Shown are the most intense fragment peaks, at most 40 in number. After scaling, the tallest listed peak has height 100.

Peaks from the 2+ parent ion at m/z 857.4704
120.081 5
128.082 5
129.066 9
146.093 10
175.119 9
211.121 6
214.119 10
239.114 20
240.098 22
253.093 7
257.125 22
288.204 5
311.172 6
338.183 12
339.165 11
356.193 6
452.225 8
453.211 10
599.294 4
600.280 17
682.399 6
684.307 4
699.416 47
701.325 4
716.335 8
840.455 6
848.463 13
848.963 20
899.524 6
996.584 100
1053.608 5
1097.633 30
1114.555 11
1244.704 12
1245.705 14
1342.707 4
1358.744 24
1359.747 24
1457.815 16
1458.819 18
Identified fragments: 175.119 y1 | 288.204 y2 | 699.416 y6 | 899.524 y8 | 996.584 y9 | 1097.633 y10 | 1244.704 y11 | 1358.744 y12 | 1457.815 y13 | 257.125 b2 | 356.193 b3 | 239.114 b2-H2O | 240.098 b2-NH3 | 338.183 b3-H2O | 339.165 b3-NH3 | 452.225 b4-H2O | 453.211 b4-NH3 | 599.294 b5-H2O | 600.280 b5-NH3 | 701.325 b6-NH3 | 848.463 precursor-H2O²⁺ | 848.963 precursor-NH3²⁺ | 214.119 internal VN | 120.081 imm. F | 1245.705 y11+i | 1359.747 y12+i | 1458.819 y13+i
Best hit: QQVNFTPSIPQSVLR [near certain, 99%]
Modified residues: none
Chemical formula: C76H124N22O23
Calculated mass: 1712.9210 Da
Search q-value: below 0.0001
Residues the ladder does not order: S8-I9, P10-V13

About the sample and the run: Proteolytic enzyme: trypsin. Peptide fragmentation: HCD.